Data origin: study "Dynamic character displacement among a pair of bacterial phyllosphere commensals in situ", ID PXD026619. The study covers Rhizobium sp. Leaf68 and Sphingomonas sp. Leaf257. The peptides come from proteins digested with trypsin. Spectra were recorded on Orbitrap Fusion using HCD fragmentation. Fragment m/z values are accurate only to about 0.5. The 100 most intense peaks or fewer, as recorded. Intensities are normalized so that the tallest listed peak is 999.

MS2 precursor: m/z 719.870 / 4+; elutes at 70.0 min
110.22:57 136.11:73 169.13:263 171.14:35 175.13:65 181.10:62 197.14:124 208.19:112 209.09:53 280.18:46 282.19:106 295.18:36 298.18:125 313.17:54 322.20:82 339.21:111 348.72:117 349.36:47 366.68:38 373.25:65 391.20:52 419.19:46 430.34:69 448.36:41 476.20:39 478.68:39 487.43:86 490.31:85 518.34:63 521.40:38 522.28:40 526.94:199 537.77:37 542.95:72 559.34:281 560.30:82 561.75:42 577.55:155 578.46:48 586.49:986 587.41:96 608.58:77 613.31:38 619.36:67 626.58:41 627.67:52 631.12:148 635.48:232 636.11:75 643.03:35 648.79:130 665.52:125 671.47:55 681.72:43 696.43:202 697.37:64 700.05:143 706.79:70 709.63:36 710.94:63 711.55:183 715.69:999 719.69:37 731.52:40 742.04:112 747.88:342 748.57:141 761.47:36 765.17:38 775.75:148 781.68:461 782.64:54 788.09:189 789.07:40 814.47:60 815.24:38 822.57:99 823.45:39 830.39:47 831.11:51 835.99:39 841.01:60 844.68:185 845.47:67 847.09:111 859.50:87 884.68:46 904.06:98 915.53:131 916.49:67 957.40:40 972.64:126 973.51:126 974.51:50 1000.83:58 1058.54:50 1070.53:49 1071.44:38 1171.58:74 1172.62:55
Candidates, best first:
* QPLPVTPTVHYNMGGIPTNYHGEVVR (0.99)
Mods: none | Calculated monoisotopic mass: 2875.4439 Da | Share of listed intensity explained: 46% | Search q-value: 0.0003 | Observed mass: 2875.451 Da | Order taken from the database: Q1-L3, P4-V5, P7-V9, N12-M13, G14-I16, P17-T18, G22-E23
Peaks accounted for:
- y10++, 586.49
- y21+++, 781.68
- y20+++, 747.88
- y5, 559.34
- y6, 696.43
- b15-H2O++, 788.09
- b16-H2O++, 844.68
- y13++, 700.05
- b9-H2O, 915.53
- y17+++, 648.79
- y17++, 972.64
- y8, 973.51
- y6++, 348.72
- b2-H2O, 208.19
- y23+++, 847.09
- b3, 339.21
- y15++, 822.57
- y16++, 904.06
- y7, 859.50
- y8++, 487.43
- b3-NH3, 322.20
- y5 iso1, 560.30
- immonium Y, 136.11
- b6-NH3, 619.36
- y3, 373.25
- y1, 175.13
- y6 iso1, 697.37
- b5-NH3, 518.34
- immonium H, 110.22
- y8 iso1, 974.51
- b10, 1070.53
- b10 iso1, 1071.44